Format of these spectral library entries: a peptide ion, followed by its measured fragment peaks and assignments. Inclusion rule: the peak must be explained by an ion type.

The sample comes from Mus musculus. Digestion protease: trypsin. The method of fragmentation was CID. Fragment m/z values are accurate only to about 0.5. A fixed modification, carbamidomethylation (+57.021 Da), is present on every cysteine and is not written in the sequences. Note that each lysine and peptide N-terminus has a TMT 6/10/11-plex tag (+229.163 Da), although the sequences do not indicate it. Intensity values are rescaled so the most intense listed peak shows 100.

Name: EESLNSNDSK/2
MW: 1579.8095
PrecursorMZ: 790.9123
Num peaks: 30
331.3 3 a1
376.3 4 y1
460.3 4 a2
463.3 82 y2
464.2 6 y2+i
488.1 14 b2
575.2 8 b3
578.1 3 y3
660.5 3 a4
670.2 2 b4-H2O
688.3 10 b4
692.3 5 y4
774.5 3 a5
779.3 10 y5
782.1 90 p-H2O²⁺
802.5 10 b5
876.3 2 y6-NH3
889.3 4 b6
893.3 13 y6
894.2 1 y6+i
1003.3 4 b7
1006.4 6 y7
1075.5 2 y8-H2O
1093.5 17 y8
1101.5 5 b8-NH3
1118.6 100 b8
1204.4 2 y9-H2O
1205.4 7 b9
1222.5 11 y9
1223.5 5 y9+i
Certainty: near certain, 99%

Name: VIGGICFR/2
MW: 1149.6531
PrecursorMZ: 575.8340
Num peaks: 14
301.2 27 a1
305.1 11 y2-NH3
329.3 51 b1
442.3 25 b2
499.1 11 b3
566.8 41 p-H2O²⁺
669.3 39 b5
670.2 11 b5+i
709.1 46 y6
709.9 12 y6+i
822.3 100 y7
823.5 10 y7+i
829.3 47 b6
976.5 20 b7
Certainty: near certain, 99%

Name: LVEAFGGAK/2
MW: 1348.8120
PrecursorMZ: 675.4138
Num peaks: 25
315.2 24 a1
343.2 58 b1
376.2 37 y1
414.3 9 a2
442.2 60 b2
447.1 13 y2
504.3 27 y3 or y8²⁺
561.2 80 y4
562.2 7 y4+i
571.2 86 b3
572.1 7 b3+i
642.2 71 b4
643.0 14 b4+i
666.3 44 p-H2O²⁺
708.3 72 y5
779.2 85 y6
780.3 11 y6+i
789.2 59 b5
790.4 10 b5+i
846.4 29 b6
903.3 14 b7
908.3 84 y7
909.3 9 y7+i
974.4 24 b8
1007.5 100 y8
Certainty: near certain, 99%

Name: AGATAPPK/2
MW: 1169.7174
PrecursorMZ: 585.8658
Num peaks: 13
273.2 14 a1
301.2 47 b1
372.2 100 y5²⁺
376.2 14 y1
435.9 7 y7²⁺
512.2 6 b4-H2O
570.3 6 y3
576.8 16 p-H2O²⁺
601.3 3 b5
641.4 3 y4
724.5 5 y5-H2O
870.3 36 y7
871.4 5 y7+i
Certainty: near certain, 98%